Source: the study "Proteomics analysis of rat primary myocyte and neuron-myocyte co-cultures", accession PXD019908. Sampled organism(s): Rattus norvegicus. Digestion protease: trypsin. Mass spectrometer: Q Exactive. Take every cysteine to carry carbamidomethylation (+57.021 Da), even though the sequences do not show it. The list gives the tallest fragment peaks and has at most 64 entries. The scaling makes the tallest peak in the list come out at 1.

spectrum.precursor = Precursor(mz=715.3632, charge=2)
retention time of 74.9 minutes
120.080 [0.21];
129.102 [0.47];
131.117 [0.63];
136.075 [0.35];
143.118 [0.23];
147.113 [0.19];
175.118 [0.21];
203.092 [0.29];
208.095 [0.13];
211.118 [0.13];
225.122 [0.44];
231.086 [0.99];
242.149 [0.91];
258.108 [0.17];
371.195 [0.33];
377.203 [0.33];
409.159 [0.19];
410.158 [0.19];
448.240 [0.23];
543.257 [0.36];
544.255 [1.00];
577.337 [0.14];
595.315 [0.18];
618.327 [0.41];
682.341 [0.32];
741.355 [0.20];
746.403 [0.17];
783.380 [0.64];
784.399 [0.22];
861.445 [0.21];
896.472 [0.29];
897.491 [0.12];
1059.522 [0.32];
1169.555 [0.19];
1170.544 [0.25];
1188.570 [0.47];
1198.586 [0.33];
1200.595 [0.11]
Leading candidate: LQEYITSFATEK (confidence 0.99)
PTMs: none
Error: -1.3 ppm
Share of listed intensity explained: 47%
Bond coverage: 9 of 11
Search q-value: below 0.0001
Organism: Rattus norvegicus
Matched peaks: 147.113 [y1], 377.203 [y3], 448.240 [y4], 595.315 [y5], 682.341 [y6], 783.380 [y7], 896.472 [y8], 1059.522 [y9], 1188.570 [y10], 242.149 [b2], 371.195 [b3], 129.102 [y1-H2O], 225.122 [b2-NH3], 258.108 [int(QE)], 120.080 [immonium F], 136.075 [immonium Y]